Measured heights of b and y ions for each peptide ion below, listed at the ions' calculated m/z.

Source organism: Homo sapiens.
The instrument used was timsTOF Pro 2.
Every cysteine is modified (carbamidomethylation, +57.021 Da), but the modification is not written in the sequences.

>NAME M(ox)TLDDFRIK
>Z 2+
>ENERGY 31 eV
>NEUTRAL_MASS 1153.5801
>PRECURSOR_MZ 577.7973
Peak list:
477.201 → 53 b4+, 563.366 → 100 y4+, 592.228 → 71 b5+, 678.393 → 66 y5+, 793.420 → 79 y6+,
895.398 → 100 b7+, 906.504 → 72 y7+, 1007.552 → 16 y8+

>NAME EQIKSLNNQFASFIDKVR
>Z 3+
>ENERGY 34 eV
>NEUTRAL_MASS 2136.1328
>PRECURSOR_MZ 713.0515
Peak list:
371.193 → 82 b3+, 389.235 → 87 y6++, 402.282 → 32 y3+, 468.269 → 55 y8++, 517.309 → 45 y4+,
528.278 → 59 b9++, 541.803 → 100 y9++, 586.320 → 65 b5+, 630.393 → 28 y5+, 662.854 → 56 y11++,
719.875 → 61 y12++, 777.462 → 40 y6+, 813.446 → 36 b7+, 819.934 → 32 y14++, 864.494 → 45 y7+,
883.981 → 40 y15++, 927.489 → 39 b8+, 935.531 → 37 y8+, 940.523 → 58 y16++, 1055.548 → 21 b9+,
1082.599 → 43 y9+, 1202.616 → 20 b10+, 1210.658 → 34 y10+

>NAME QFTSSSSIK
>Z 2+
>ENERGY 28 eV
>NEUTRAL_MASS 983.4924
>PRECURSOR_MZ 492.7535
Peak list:
347.229 → 75 y3+, 434.261 → 44 y4+, 521.293 → 31 y5+, 608.325 → 83 y6+, 709.373 → 100 y7+,
856.441 → 80 y8+

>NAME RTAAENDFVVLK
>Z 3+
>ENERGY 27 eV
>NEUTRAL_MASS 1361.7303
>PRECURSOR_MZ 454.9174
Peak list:
258.156 → 9 b2+, 260.197 → 16 y2+, 265.140 → 7 b5++, 303.205 → 7 y5++, 329.193 → 6 b3+,
359.265 → 18 y3+, 379.675 → 8 b7++, 400.230 → 12 b4+, 453.209 → 14 b8++, 458.334 → 61 y4+,
529.273 → 99 b5+, 605.402 → 61 y5+, 643.316 → 55 b6+, 720.429 → 57 y6+, 758.343 → 100 b7+,
834.472 → 25 y7+, 905.411 → 18 b8+, 963.515 → 7 y8+, 1004.480 → 16 b9+, 1103.548 → 3 b10+

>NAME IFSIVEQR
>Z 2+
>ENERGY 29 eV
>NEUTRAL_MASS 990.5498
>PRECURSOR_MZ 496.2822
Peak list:
261.160 → 17 b2+, 303.178 → 47 y2+, 531.289 → 32 y4+, 644.373 → 40 y5+, 689.387 → 43 b6+,
731.405 → 85 y6+, 878.473 → 100 y7+

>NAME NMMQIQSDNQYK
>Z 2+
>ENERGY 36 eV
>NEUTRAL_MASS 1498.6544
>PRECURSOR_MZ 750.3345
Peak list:
310.176 → 33 y2+, 377.131 → 33 b3+, 438.235 → 37 y3+, 505.190 → 39 b4+, 552.278 → 22 y4+,
618.274 → 32 b5+, 667.305 → 33 y5+, 746.332 → 22 b6+, 754.337 → 100 y6+, 833.364 → 24 b7+,
882.395 → 44 y7+, 995.479 → 86 y8+, 1123.538 → 30 y9+, 1190.493 → 12 b10+, 1254.578 → 30 y10+,
1353.556 → 26 b11+

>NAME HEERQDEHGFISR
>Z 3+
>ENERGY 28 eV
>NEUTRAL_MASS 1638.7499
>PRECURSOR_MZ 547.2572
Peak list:
267.109 → 26 b2+, 340.659 → 28 b5++, 358.696 → 31 y6++, 398.173 → 100 b6++, 423.217 → 46 y7++,
462.694 → 32 b7++, 480.730 → 40 y8++, 522.303 → 10 y4+, 531.223 → 45 b8++, 552.253 → 44 b4+,
559.734 → 30 b9++, 579.325 → 79 y5+, 622.810 → 35 y10++, 633.268 → 40 b10++, 687.331 → 66 y11++,
716.384 → 50 y6+, 733.326 → 28 b12++, 751.853 → 96 y12++, 795.338 → 18 b6+, 845.426 → 15 y7+,
924.381 → 57 b7+, 960.453 → 26 y8+

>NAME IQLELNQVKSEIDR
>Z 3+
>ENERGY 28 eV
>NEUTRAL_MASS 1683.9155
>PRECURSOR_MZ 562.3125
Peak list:
242.150 → 33 b2+, 355.234 → 14 b3+, 374.203 → 28 y6++, 423.738 → 74 y7++, 484.277 → 36 b4+,
487.767 → 18 y8++, 544.788 → 33 y9++, 601.330 → 43 y10++, 665.852 → 70 y11++, 722.394 → 100 y12++,
747.400 → 10 y6+, 786.423 → 85 y13++, 839.462 → 18 b7+, 846.468 → 27 y7+, 974.527 → 31 y8+,
1201.654 → 5 y10+

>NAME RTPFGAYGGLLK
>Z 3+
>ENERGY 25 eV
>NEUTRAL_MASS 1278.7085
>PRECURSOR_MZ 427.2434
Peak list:
355.209 → 72 b3+, 430.302 → 100 y4+, 487.324 → 75 y5+, 502.277 → 32 b4+, 559.299 → 84 b5+,
630.336 → 12 b6+, 650.387 → 63 y6+, 721.424 → 16 y7+, 778.446 → 53 y8+, 907.442 → 11 b9+,
925.514 → 33 y9+